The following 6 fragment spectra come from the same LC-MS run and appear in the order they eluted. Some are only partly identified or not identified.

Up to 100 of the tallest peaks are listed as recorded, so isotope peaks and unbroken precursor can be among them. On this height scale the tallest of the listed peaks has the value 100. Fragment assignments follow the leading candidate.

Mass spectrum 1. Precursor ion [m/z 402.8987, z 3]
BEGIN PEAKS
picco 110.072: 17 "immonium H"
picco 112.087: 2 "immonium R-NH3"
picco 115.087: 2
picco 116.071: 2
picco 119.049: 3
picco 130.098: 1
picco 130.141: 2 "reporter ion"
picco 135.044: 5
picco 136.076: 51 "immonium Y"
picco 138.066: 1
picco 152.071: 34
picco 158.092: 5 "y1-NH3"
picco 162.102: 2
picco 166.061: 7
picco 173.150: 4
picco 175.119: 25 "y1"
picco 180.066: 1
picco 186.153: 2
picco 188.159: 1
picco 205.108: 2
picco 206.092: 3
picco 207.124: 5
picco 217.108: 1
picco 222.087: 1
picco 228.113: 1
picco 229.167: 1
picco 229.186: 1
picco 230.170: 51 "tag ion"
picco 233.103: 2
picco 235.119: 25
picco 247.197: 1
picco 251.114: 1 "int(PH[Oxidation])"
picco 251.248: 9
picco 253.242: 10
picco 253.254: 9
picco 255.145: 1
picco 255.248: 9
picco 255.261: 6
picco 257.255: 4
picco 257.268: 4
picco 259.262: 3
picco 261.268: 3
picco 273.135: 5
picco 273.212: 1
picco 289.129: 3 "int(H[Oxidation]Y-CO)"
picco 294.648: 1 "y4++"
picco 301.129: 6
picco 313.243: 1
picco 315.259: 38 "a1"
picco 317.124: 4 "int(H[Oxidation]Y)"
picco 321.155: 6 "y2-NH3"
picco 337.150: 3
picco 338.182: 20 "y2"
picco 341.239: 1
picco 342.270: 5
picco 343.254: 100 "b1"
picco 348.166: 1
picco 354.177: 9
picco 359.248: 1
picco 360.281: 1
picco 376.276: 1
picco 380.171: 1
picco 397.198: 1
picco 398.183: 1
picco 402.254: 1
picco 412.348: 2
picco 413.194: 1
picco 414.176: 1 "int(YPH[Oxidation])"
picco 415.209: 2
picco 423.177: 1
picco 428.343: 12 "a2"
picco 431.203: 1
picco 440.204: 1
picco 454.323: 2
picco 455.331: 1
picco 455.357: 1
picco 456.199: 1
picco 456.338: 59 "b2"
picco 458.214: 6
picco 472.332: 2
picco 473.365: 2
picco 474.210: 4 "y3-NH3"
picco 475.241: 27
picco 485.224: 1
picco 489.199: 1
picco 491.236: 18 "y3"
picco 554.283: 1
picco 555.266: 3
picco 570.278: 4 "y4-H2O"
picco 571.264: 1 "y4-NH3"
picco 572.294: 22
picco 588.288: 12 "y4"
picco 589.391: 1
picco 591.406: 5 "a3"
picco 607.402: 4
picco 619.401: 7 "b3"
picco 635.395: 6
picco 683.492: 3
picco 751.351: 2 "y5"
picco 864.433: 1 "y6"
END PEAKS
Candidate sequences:
1. [TMT6plex]-LLYPH[Oxidation]YR, 40%
2. [TMT6plex]-LLYP[Oxidation]HYR, 30%
3. other, 30%
The peaks do not settle the modification site.
Precursor neutral mass: 1205.674 Da

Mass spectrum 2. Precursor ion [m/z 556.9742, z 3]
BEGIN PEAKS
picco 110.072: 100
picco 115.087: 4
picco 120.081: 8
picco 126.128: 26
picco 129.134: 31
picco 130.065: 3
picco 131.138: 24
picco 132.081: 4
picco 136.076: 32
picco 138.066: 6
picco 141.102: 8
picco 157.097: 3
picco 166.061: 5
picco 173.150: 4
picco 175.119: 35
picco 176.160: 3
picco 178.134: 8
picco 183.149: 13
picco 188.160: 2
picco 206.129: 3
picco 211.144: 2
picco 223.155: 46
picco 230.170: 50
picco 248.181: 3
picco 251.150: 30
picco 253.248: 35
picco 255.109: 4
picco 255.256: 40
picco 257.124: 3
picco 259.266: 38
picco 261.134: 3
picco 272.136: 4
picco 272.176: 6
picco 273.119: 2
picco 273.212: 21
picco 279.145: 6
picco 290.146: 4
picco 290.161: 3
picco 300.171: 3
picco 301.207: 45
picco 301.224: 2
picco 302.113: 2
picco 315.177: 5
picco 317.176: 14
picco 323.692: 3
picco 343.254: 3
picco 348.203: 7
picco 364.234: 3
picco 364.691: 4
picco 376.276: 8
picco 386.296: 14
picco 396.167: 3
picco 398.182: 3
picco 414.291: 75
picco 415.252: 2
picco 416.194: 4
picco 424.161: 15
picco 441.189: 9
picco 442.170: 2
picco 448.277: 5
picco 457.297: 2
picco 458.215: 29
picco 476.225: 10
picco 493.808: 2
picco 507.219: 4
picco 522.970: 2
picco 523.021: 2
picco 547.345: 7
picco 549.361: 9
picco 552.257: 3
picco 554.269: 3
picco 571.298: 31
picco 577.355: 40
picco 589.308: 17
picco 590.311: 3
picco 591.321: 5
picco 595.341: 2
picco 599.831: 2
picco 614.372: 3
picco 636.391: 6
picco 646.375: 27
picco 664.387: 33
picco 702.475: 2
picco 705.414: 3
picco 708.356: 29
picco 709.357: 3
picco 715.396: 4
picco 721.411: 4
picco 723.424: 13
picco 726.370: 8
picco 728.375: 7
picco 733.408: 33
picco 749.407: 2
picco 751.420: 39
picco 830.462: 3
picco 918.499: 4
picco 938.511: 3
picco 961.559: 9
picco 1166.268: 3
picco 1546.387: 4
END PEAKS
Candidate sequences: unidentified
Precursor neutral mass: 1667.901 Da

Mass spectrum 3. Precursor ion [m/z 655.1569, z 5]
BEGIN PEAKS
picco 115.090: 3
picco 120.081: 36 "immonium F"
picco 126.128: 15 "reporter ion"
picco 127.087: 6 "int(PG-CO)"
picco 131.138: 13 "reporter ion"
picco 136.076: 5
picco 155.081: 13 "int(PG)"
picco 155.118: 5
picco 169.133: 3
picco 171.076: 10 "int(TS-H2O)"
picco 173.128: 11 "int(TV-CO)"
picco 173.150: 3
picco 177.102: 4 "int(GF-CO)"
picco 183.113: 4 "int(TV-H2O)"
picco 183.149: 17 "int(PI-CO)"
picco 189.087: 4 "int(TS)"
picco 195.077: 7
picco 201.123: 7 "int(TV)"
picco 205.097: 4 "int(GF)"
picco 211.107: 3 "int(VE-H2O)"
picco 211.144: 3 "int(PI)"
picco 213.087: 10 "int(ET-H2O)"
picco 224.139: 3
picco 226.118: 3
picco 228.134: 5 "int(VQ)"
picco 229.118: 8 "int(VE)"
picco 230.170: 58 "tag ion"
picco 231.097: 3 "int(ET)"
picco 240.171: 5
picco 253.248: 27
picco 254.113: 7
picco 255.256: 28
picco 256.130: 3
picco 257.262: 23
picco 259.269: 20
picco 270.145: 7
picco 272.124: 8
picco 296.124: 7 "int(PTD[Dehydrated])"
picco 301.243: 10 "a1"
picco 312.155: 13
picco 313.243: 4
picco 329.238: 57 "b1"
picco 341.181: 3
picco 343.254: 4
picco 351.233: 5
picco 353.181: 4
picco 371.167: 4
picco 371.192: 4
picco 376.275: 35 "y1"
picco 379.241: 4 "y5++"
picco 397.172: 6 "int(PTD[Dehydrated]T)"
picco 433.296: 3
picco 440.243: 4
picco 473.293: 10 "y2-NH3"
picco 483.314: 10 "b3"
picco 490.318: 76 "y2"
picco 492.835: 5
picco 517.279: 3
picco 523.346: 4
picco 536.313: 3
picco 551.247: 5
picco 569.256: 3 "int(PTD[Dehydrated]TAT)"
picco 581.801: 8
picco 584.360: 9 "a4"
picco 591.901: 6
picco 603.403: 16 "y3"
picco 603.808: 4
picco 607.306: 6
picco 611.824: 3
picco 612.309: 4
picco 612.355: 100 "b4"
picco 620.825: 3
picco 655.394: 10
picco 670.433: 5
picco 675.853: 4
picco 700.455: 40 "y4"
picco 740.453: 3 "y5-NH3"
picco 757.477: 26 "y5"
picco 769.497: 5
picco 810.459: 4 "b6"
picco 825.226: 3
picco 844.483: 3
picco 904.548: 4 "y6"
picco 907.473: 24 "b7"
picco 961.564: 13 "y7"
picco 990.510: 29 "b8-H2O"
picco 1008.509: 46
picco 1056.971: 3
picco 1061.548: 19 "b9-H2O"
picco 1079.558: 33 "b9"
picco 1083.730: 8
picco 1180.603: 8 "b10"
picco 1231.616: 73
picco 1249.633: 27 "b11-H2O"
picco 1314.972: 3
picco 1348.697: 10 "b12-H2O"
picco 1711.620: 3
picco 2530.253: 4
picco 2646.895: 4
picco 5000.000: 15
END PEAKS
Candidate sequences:
1. [TMT6plex]-VPGEPTD[Dehydrated]TATSVVETVTSTVQGFGPINK[TMT6plex], 65%
2. [TMT6plex]-VPGEPTDT[Dehydrated]ATSVVETVTSTVQGFGPINK[TMT6plex], 15%
3. [TMT6plex]-VPGEPT[Dehydrated]DTATSVVETVTSTVQGFGPINK[TMT6plex], 5%
The peaks do not settle the modification site.
Precursor neutral mass: 3270.748 Da

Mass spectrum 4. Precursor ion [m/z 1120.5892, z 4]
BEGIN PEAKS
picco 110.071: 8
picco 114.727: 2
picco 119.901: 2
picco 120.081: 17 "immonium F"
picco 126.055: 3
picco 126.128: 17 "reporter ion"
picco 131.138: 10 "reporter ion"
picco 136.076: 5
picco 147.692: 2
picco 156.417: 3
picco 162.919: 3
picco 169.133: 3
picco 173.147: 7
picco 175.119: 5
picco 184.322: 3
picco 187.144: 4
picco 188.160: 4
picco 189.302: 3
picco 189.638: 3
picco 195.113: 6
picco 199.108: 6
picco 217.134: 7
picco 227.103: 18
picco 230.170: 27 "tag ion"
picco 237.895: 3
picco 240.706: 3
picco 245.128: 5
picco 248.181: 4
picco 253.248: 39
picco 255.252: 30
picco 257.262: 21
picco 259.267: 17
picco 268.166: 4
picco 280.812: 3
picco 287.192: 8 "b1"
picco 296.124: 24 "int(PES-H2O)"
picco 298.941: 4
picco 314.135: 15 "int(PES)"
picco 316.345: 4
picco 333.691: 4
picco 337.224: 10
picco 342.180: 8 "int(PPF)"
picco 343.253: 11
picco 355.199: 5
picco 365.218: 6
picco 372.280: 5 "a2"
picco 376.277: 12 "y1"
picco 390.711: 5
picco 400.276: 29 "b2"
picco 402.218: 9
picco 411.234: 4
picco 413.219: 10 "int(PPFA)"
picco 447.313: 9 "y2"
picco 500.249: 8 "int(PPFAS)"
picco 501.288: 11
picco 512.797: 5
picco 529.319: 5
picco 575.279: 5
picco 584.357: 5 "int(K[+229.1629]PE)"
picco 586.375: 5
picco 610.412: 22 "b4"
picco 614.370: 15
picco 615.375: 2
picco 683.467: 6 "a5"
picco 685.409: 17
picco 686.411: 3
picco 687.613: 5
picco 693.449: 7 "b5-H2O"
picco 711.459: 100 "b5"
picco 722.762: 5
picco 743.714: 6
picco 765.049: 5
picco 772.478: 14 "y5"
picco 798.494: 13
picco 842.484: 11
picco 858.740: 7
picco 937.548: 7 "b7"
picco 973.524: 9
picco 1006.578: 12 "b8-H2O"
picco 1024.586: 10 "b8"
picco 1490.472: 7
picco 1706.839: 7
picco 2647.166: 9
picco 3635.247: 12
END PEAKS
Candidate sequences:
1. [+229.1629]-GLPLTPESLATLPPFASISFNTDDANEGNC[+45.9877]K[+229.1629]PEVAK[+229.1629] as its M+2 isotope, 70%
2. [+229.1629]-GLPLTPESLATLPPFASISFN[+0.9840]TDDANEGNC[+45.9877]K[+229.1629]PEVAK[+229.1629] as its M+1 isotope, 5%
3. [+229.1629]-GLPLTPESLATLPPFASISFNTDDAN[+0.9840]EGNC[+45.9877]K[+229.1629]PEVAK[+229.1629] as its M+1 isotope, 5%
4. other, 20%
The extra dalton could be deamidation or an isotope peak.
Precursor neutral mass: 4478.328 Da (M+2 peak)

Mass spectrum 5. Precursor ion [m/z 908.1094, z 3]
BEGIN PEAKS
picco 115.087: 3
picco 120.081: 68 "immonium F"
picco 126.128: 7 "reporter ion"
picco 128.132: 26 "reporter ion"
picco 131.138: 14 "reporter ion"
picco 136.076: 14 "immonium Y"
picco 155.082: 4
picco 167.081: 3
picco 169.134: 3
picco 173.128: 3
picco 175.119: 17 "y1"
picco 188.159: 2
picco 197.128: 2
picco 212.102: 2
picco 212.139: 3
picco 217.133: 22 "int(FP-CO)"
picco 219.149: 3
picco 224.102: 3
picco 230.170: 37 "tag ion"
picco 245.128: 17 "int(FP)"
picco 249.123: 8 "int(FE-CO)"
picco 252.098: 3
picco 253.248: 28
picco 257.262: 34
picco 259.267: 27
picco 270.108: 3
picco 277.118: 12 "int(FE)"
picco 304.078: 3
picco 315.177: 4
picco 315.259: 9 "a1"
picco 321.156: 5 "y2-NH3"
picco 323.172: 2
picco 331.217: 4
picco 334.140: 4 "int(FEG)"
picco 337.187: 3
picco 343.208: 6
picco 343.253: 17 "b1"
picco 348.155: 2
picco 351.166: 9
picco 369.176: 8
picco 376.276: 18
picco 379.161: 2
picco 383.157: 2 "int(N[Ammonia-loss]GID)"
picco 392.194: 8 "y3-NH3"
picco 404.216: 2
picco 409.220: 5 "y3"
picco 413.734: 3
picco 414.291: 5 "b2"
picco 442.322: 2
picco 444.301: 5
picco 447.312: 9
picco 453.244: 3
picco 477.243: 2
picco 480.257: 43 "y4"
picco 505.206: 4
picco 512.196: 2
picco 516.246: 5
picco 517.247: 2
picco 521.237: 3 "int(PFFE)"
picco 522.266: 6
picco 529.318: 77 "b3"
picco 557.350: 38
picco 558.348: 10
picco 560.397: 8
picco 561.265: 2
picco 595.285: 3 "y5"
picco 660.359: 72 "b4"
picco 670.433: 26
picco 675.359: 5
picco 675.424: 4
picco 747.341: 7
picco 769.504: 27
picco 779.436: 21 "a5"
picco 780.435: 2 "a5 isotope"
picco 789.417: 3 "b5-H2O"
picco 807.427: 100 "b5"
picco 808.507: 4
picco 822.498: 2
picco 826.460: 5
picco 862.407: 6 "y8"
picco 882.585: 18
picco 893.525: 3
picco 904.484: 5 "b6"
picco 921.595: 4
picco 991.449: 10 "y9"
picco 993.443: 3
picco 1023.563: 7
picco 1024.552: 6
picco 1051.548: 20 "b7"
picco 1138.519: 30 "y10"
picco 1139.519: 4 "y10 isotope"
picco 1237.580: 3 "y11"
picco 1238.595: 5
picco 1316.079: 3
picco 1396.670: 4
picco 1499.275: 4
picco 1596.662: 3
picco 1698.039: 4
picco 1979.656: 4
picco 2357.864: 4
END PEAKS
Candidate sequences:
1. [TMT6plex]-IADMFPFFEGTVFEN[Ammonia-loss]GIDAAYR, 70%
2. other, 30%
Precursor neutral mass: 2721.306 Da

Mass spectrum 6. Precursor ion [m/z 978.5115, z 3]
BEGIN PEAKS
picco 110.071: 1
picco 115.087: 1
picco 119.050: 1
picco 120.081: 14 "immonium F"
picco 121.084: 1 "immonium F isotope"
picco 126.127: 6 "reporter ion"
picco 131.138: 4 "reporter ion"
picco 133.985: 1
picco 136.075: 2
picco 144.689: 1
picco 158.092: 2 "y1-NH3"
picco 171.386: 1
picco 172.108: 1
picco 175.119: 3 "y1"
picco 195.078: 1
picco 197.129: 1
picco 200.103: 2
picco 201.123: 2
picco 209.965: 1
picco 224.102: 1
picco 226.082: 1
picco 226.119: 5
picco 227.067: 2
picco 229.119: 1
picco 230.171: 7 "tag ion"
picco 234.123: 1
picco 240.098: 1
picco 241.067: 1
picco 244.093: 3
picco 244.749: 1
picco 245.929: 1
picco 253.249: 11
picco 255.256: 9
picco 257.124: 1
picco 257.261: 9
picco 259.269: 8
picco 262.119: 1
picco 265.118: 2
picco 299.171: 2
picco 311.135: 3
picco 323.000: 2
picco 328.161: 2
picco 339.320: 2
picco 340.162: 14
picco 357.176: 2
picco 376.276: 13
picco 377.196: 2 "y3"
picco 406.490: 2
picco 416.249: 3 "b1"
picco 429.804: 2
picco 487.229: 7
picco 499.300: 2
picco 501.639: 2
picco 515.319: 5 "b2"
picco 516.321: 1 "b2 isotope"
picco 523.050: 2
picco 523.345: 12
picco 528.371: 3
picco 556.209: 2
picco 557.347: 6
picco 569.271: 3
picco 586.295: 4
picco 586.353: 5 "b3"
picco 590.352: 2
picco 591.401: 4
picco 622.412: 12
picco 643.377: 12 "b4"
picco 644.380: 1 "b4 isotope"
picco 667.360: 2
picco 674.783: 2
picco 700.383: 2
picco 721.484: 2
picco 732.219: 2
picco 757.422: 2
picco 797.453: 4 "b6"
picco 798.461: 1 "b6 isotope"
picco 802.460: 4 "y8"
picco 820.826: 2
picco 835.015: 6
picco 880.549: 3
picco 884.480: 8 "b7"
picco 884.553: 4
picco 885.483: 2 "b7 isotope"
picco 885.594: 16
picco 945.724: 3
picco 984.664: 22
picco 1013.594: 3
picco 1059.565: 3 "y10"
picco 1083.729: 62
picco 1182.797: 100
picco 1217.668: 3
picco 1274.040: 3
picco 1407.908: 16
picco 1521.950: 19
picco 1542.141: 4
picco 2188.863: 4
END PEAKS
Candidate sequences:
1. [TMT6plex]-WVAGPGSIQDLISGFDQEAAAIVMAR as its M+2 isotope, 65%
2. [TMT6plex]-WVAGPGSIQ[Deamidated]DLISGFDQEAAAIVMAR as its M+1 isotope, 25%
The extra dalton could be deamidation or an isotope peak.
Precursor neutral mass: 2932.513 Da (M+2 peak)

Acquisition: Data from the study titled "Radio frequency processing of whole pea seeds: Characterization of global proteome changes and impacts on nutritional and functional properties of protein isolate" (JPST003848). Organism: Lathyrus oleraceus subsp. oleraceus. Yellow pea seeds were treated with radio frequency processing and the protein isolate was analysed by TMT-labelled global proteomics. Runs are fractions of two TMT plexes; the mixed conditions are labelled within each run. Experimental condition: material: seed protein isolate. The peptides come from proteins digested with trypsin. Spectra were acquired on Q Exactive.